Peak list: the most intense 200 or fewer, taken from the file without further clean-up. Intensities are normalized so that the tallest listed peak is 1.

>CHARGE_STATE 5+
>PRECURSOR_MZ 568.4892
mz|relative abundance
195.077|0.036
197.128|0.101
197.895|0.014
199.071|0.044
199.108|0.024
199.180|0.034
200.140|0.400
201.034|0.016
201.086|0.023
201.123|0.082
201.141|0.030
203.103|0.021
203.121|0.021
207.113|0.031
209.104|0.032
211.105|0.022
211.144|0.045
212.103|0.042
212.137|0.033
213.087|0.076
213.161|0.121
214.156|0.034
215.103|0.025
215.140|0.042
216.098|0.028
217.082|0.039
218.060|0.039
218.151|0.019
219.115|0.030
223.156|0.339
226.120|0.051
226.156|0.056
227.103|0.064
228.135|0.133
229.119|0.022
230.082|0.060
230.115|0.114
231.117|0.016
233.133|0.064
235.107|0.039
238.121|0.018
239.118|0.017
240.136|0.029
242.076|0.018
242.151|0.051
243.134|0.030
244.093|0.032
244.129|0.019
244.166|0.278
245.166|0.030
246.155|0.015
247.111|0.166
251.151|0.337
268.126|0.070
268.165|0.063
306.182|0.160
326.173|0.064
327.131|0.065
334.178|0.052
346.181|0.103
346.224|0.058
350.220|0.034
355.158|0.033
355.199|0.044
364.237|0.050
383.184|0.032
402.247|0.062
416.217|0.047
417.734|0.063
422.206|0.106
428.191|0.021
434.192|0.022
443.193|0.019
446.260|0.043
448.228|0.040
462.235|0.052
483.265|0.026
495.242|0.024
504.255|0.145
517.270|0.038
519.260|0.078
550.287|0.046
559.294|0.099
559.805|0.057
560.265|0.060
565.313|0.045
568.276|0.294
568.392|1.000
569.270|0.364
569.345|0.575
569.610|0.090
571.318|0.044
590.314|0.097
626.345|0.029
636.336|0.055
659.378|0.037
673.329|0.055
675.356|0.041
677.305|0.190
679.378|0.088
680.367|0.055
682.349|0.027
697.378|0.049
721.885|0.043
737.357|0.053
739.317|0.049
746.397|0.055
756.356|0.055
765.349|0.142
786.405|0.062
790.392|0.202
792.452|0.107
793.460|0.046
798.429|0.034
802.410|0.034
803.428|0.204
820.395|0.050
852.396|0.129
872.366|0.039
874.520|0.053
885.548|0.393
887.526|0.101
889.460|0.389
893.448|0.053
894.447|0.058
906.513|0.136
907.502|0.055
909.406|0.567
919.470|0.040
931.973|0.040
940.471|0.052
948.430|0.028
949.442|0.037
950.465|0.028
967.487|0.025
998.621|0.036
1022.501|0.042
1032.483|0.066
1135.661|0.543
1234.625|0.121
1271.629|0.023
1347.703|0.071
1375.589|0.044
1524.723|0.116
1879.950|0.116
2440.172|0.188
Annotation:
m/z 416.22: y4
m/z 765.35: y7 +PHD
m/z 383.18: y7++
m/z 893.45: y8 +K
m/z 950.47: y9 +G
m/z 1271.63: y12 +HAL
m/z 636.34: y12++
m/z 1879.95: y18
m/z 940.47: y18++
m/z 2440.17: y24
m/z 213.16: b2 +LV
m/z 244.13: y2-H2O
m/z 559.29: y11-NH3++
m/z 931.97: y18-NH3++
m/z 894.45: y8 isotope
Assignment: LVVSPGGDAYSEAAHIHALGKPHDGPDK
Chance of being right: 0.85
Formula: C125H192N36O40
Calculated monoisotopic mass: 2837.4097 Da
Error: -0.0 ppm
Intensity explained: 8%
Protein: YDG/SRA domain protein (SRIMR7_21325, A0ABY3Z3Z6)
Protein's organism: Streptomyces rimosus

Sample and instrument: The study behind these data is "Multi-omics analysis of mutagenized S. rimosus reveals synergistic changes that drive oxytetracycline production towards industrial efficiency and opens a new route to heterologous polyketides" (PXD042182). The sample is from Streptomyces rimosus subsp. rimosus. Conditions of this sample: material: cells. Protease for the digest: trypsin. Instrument of acquisition: Q Exactive HF. Fragment peaks have been charge-reduced to 1+ wherever their charge could be determined.